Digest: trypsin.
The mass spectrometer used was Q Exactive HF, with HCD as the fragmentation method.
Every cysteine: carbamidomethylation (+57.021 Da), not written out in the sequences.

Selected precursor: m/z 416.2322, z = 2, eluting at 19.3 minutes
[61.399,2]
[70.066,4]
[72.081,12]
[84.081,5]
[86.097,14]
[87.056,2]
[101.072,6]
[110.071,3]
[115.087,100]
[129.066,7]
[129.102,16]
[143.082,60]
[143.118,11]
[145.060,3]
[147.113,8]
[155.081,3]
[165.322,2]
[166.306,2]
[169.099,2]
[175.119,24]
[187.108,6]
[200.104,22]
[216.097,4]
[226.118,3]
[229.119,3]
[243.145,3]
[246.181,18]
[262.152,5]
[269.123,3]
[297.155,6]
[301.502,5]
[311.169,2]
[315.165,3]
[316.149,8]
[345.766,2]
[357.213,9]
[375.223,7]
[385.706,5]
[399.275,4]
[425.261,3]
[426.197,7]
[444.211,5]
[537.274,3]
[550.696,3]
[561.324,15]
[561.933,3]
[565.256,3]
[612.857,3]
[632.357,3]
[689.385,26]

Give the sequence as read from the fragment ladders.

The precursor at m/z 416.2322, charge 2+, has a neutral mass of 830.450 Da.

Beginning at water plus a proton (19.018), read the y ions from the C-terminus:
y1 147.113: +128.095 = K
y2 246.181: +99.068 = V
y3 375.223: +129.042 = E
y5 561.324: +186.101 = perhaps S + V (order unknown)
y6 632.357: +71.033 = A
y7 689.385: +57.028 = G
From the end of the y ladder to the whole peptide (MH+): 142.07 = maybe A + A

Start at 1.007 (a proton) and follow the b series from the N-terminus:
b2 143.082: +142.075 = maybe A + A
b3 200.104: +57.022 = G

Sequence with mass gaps: <142.075>GA<186.101>EVK.

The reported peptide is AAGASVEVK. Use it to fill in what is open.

142.075: AA, 142.074 by calculation
186.101: SV, 186.100 by calculation
Peptide mass: 830.450 Da (calculated).

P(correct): 99%
Identified fragments: 72.081: V immonium; 84.081: K-NH3 immonium; 101.072: AG-CO internal; 115.087: a2; 129.066: AG internal; 129.102: y1-H2O; 143.082: b2; 147.113: y1; 169.099: SV-H2O internal; 187.108: SV internal; 200.104: b3; 216.097: GAS internal; 229.119: VE internal; 246.181: y2; 315.165: GASV internal; 316.149: SVE internal; 357.213: y3-H2O; 375.223: y3; 561.324: y5; 632.357: y6; 689.385: y7